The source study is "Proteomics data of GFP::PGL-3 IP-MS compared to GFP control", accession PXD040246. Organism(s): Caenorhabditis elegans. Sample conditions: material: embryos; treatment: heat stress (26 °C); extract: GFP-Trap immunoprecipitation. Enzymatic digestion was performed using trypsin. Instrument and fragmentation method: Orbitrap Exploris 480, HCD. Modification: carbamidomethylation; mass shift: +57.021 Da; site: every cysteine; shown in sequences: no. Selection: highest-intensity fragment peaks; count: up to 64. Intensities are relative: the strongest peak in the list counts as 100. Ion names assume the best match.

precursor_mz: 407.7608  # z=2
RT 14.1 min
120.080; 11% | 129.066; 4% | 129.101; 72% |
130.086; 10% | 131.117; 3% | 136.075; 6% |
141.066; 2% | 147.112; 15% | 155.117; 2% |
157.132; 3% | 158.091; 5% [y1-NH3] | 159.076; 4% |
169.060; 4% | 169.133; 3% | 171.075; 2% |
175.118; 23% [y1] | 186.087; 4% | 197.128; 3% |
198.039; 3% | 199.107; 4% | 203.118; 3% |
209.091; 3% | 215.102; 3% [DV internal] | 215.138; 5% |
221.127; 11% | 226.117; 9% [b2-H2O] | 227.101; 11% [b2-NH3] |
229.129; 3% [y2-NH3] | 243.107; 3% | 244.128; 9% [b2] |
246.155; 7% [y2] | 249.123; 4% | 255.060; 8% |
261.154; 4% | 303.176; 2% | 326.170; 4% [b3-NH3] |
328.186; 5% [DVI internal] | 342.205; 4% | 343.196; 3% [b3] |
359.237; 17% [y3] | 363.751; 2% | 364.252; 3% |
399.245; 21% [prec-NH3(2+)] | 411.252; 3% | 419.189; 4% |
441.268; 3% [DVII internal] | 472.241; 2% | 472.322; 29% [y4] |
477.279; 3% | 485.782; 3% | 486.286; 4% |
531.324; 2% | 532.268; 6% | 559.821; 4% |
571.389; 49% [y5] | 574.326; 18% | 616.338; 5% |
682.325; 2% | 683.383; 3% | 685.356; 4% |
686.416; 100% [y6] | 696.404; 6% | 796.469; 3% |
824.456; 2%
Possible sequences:
1. KDVIIAR: 50%
2. KDVLIAR: 50%